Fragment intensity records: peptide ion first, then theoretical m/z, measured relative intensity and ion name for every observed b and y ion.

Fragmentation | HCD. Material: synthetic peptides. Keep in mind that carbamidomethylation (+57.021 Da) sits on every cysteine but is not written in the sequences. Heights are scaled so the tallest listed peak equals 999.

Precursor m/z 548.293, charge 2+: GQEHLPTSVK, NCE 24
m/z 147.113 intensiteit 422 <y1> / m/z 186.087 intensiteit 375 <b2> / m/z 246.181 intensiteit 128 <y2>
m/z 315.130 intensiteit 134 <b3> / m/z 333.213 intensiteit 95 <y3> / m/z 391.232 intensiteit 331 <y7²⁺>
m/z 425.706 intensiteit 39 <b8²⁺> / m/z 434.261 intensiteit 47 <y4> / m/z 452.189 intensiteit 295 <b4>
m/z 455.753 intensiteit 516 <y8²⁺> / m/z 475.241 intensiteit 27 <b9²⁺> / m/z 519.783 intensiteit 53 <y9²⁺>
m/z 531.314 intensiteit 999 <y5> / m/z 565.273 intensiteit 847 <b5> / m/z 644.398 intensiteit 416 <y6>
m/z 662.326 intensiteit 25 <b6> / m/z 763.373 intensiteit 70 <b7> / m/z 781.457 intensiteit 444 <y7>
m/z 850.405 intensiteit 138 <b8> / m/z 910.499 intensiteit 402 <y8> / m/z 949.474 intensiteit 351 <b9>

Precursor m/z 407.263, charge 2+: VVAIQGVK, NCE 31
m/z 147.113 intensiteit 176 <y1> / m/z 199.144 intensiteit 230 <b2> / m/z 270.181 intensiteit 30 <b3>
m/z 303.203 intensiteit 129 <y3> / m/z 431.261 intensiteit 76 <y4> / m/z 544.345 intensiteit 93 <y5>
m/z 615.382 intensiteit 999 <y6> / m/z 714.451 intensiteit 215 <y7>

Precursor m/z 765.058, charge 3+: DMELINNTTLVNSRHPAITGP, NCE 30
m/z 116.071 intensiteit 172 <y1> / m/z 173.092 intensiteit 174 <y2> / m/z 247.075 intensiteit 782 <b2>
m/z 274.140 intensiteit 86 <y3> / m/z 376.117 intensiteit 999 <b3> / m/z 387.224 intensiteit 32 <y4>
m/z 489.201 intensiteit 251 <b4> / m/z 555.314 intensiteit 208 <y6> / m/z 602.285 intensiteit 42 <b5>
m/z 681.878 intensiteit 30 <y13²⁺> / m/z 692.373 intensiteit 40 <y7> / m/z 732.402 intensiteit 66 <y14²⁺>
m/z 789.423 intensiteit 186 <y15²⁺> / m/z 846.445 intensiteit 259 <y16²⁺> / m/z 869.931 intensiteit 34 <b15²⁺>
m/z 902.987 intensiteit 147 <y17²⁺> / m/z 935.506 intensiteit 98 <y9> / m/z 959.529 intensiteit 96 <y18²⁺>
m/z 1024.050 intensiteit 52 <y19²⁺> / m/z 1049.549 intensiteit 192 <y10> / m/z 1089.570 intensiteit 26 <y20²⁺>
m/z 1148.617 intensiteit 119 <y11> / m/z 1261.701 intensiteit 86 <y12> / m/z 1362.749 intensiteit 63 <y13>
m/z 1463.797 intensiteit 32 <y14> / m/z 1738.854 intensiteit 32 <b15>

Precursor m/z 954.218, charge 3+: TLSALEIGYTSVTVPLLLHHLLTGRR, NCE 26
m/z 175.119 intensiteit 50 <y1> / m/z 215.139 intensiteit 114 <b2> / m/z 302.171 intensiteit 37 <b3>
m/z 373.208 intensiteit 61 <b4> / m/z 486.292 intensiteit 44 <b5> / m/z 495.291 intensiteit 23 <y8²⁺>
m/z 615.335 intensiteit 106 <b6> / m/z 713.444 intensiteit 52 <y12²⁺> / m/z 728.419 intensiteit 47 <b7>
m/z 813.502 intensiteit 81 <y14²⁺> / m/z 863.036 intensiteit 46 <y15²⁺> / m/z 906.552 intensiteit 145 <y16²⁺>
m/z 957.076 intensiteit 279 <y17²⁺> / m/z 1038.607 intensiteit 282 <y18²⁺> / m/z 1067.118 intensiteit 999 <y19²⁺>
m/z 1123.660 intensiteit 399 <y20²⁺> / m/z 1188.182 intensiteit 340 <y21²⁺> / m/z 1244.724 intensiteit 113 <y22²⁺>
m/z 1280.242 intensiteit 66 <y23²⁺> / m/z 1323.758 intensiteit 131 <y24²⁺>

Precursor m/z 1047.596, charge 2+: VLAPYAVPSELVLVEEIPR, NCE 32
m/z 213.160 intensiteit 102 <b2> / m/z 272.172 intensiteit 50 <y2> / m/z 284.197 intensiteit 35 <b3>
m/z 381.250 intensiteit 8 <b4> / m/z 385.256 intensiteit 33 <y3> / m/z 514.298 intensiteit 41 <y4>
m/z 544.313 intensiteit 43 <b5> / m/z 615.350 intensiteit 108 <b6> / m/z 690.890 intensiteit 14 <y12²⁺>
m/z 714.419 intensiteit 37 <b7> / m/z 740.424 intensiteit 12 <y13²⁺> / m/z 742.409 intensiteit 34 <y6>
m/z 855.493 intensiteit 46 <y7> / m/z 954.562 intensiteit 33 <y8> / m/z 1067.646 intensiteit 42 <y9>
m/z 1196.688 intensiteit 13 <y10> / m/z 1283.721 intensiteit 24 <y11> / m/z 1380.773 intensiteit 999 <y12>
m/z 1479.842 intensiteit 111 <y13> / m/z 1550.879 intensiteit 45 <y14> / m/z 1713.942 intensiteit 13 <y15>
m/z 1810.995 intensiteit 37 <y16>

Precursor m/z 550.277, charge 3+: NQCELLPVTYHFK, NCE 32
m/z 147.113 intensiteit 162 <y1> / m/z 243.109 intensiteit 143 <b2> / m/z 294.181 intensiteit 108 <y2>
m/z 431.240 intensiteit 170 <y3> / m/z 446.240 intensiteit 554 <y7²⁺> / m/z 532.182 intensiteit 347 <b4>
m/z 594.303 intensiteit 111 <y4> / m/z 645.266 intensiteit 241 <b5> / m/z 695.351 intensiteit 625 <y5>
m/z 794.420 intensiteit 211 <y6> / m/z 891.472 intensiteit 999 <y7> / m/z 1004.556 intensiteit 85 <y8>

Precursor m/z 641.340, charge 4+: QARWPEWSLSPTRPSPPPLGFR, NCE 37
m/z 175.119 intensiteit 999 <y1> / m/z 356.204 intensiteit 258 <b3> / m/z 379.209 intensiteit 209 <y3>
m/z 542.283 intensiteit 201 <b4> / m/z 589.346 intensiteit 168 <y5> / m/z 661.372 intensiteit 579 <y12²⁺>
m/z 686.398 intensiteit 280 <y6> / m/z 704.888 intensiteit 611 <y13²⁺> / m/z 761.430 intensiteit 520 <y14²⁺>
m/z 768.379 intensiteit 605 <b6> / m/z 783.451 intensiteit 222 <y7> / m/z 804.946 intensiteit 613 <y15²⁺>
m/z 967.536 intensiteit 845 <y9>

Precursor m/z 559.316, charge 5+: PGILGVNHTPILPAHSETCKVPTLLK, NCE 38
m/z 147.113 intensiteit 400 <y1> / m/z 155.081 intensiteit 738 <b2> / m/z 187.144 intensiteit 98 <y3²⁺>
m/z 260.197 intensiteit 280 <y2> / m/z 268.166 intensiteit 480 <b3> / m/z 286.194 intensiteit 186 <y5²⁺>
m/z 373.281 intensiteit 150 <y3> / m/z 381.250 intensiteit 122 <b4> / m/z 394.724 intensiteit 143 <b8²⁺>
m/z 438.271 intensiteit 78 <b5> / m/z 445.248 intensiteit 185 <b9²⁺> / m/z 474.329 intensiteit 150 <y4>
m/z 493.775 intensiteit 50 <b10²⁺> / m/z 537.340 intensiteit 68 <b6> / m/z 550.317 intensiteit 124 <b11²⁺>
m/z 571.381 intensiteit 999 <y5> / m/z 635.361 intensiteit 41 <y17³⁺> / m/z 638.352 intensiteit 55 <y11²⁺>
m/z 651.382 intensiteit 122 <b7> / m/z 670.450 intensiteit 95 <y6> / m/z 706.882 intensiteit 115 <y12²⁺>
m/z 742.401 intensiteit 48 <y13²⁺> / m/z 788.441 intensiteit 55 <b8> / m/z 790.927 intensiteit 227 <y14²⁺>
m/z 847.469 intensiteit 72 <y15²⁺> / m/z 889.489 intensiteit 83 <b9> / m/z 1099.626 intensiteit 60 <b11>
m/z 1275.698 intensiteit 49 <y11>

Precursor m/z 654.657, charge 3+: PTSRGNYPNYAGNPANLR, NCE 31
m/z 175.119 intensiteit 89 <y1> / m/z 199.108 intensiteit 39 <b2> / m/z 285.672 intensiteit 233 <y5²⁺>
m/z 288.203 intensiteit 30 <y2> / m/z 307.156 intensiteit 26 <b6²⁺> / m/z 342.693 intensiteit 27 <y6²⁺>
m/z 388.688 intensiteit 138 <b7²⁺> / m/z 402.246 intensiteit 60 <y3> / m/z 437.214 intensiteit 222 <b8²⁺>
m/z 442.241 intensiteit 16 <b4> / m/z 473.283 intensiteit 79 <y4> / m/z 488.254 intensiteit 14 <y9²⁺>
m/z 494.236 intensiteit 592 <b9²⁺> / m/z 499.262 intensiteit 13 <b5> / m/z 570.336 intensiteit 847 <y5>
m/z 575.767 intensiteit 250 <b10²⁺> / m/z 593.802 intensiteit 73 <y11²⁺> / m/z 611.286 intensiteit 79 <b11²⁺>
m/z 613.305 intensiteit 132 <b6> / m/z 639.797 intensiteit 35 <b12²⁺> / m/z 675.333 intensiteit 14 <y12²⁺>
m/z 684.379 intensiteit 160 <y6> / m/z 696.818 intensiteit 34 <b13²⁺> / m/z 732.355 intensiteit 12 <y13²⁺>
m/z 741.400 intensiteit 999 <y7> / m/z 776.369 intensiteit 561 <b7> / m/z 812.437 intensiteit 592 <y8>
m/z 873.421 intensiteit 16 <b8> / m/z 882.432 intensiteit 67 <y16²⁺> / m/z 932.956 intensiteit 76 <y17²⁺>
m/z 975.501 intensiteit 179 <y9> / m/z 987.464 intensiteit 310 <b9> / m/z 1089.544 intensiteit 94 <y10>
m/z 1150.528 intensiteit 39 <b10> / m/z 1186.596 intensiteit 42 <y11> / m/z 1221.565 intensiteit 16 <b11>
m/z 1278.586 intensiteit 34 <b12> / m/z 1392.629 intensiteit 23 <b13>